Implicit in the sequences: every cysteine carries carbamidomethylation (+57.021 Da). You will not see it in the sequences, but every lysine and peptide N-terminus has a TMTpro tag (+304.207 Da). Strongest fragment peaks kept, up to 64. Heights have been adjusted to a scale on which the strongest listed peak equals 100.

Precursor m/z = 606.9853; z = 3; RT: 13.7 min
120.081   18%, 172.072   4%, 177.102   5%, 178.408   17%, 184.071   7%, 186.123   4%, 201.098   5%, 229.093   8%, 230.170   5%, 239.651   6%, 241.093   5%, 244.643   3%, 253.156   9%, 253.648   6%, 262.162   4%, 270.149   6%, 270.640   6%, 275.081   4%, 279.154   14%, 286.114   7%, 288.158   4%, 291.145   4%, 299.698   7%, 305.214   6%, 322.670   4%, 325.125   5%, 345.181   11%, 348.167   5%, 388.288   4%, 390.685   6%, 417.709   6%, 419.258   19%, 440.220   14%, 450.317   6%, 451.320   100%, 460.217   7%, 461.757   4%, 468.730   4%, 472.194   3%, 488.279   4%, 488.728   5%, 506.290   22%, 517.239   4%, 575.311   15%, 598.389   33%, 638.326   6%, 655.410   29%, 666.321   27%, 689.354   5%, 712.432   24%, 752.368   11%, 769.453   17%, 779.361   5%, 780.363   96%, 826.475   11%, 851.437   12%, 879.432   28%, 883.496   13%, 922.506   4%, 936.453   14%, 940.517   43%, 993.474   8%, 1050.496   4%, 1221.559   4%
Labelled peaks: 451.320 -> y1, 598.389 -> y2, 299.698 -> y2(2+), 655.410 -> y3, 712.432 -> y4, 769.453 -> y5, 826.475 -> y6, 883.496 -> y7, 940.517 -> y8, 419.258 -> b1, 506.290 -> b2, 666.321 -> b3, 780.363 -> b4, 879.432 -> b5, 936.453 -> b6, 993.474 -> b7, 1050.496 -> b8, 1221.559 -> b11, 488.279 -> b2-18, 638.326 -> a3, 752.368 -> a4, 851.437 -> a5, 172.072 -> GGG internal, 229.093 -> GGGG internal, 275.081 -> CN internal, 120.081 -> imm F, 305.214 -> whole tag
Peptide: NSCNVGGGGGGFK
Est. probability: 0.99
Next best: nothing close
Chemical formula: C64[13C]14H125N19[15N]4O24S
Precursor error: +0.1 ppm
Intensity explained: 71%
Bond coverage: 12 of 12
Precursor neutral mass: 1817.934 Da
Order not fixed by the main ion series: none

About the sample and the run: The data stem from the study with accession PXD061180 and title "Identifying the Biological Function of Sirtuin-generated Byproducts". Sample organism: Homo sapiens. The sample: strain: HCT116; material: cell lysate; extract: soluble fraction after 48-58 °C heat gradient; multiplexed treatments: water control, O-acetyl-ADP-ribose, ADP-ribose, nicotinamide, NAD, AMP (1 mM each). Peptides were produced with trypsin as the protease. Precursors were fragmented using HCD; instrument: Orbitrap Fusion Lumos.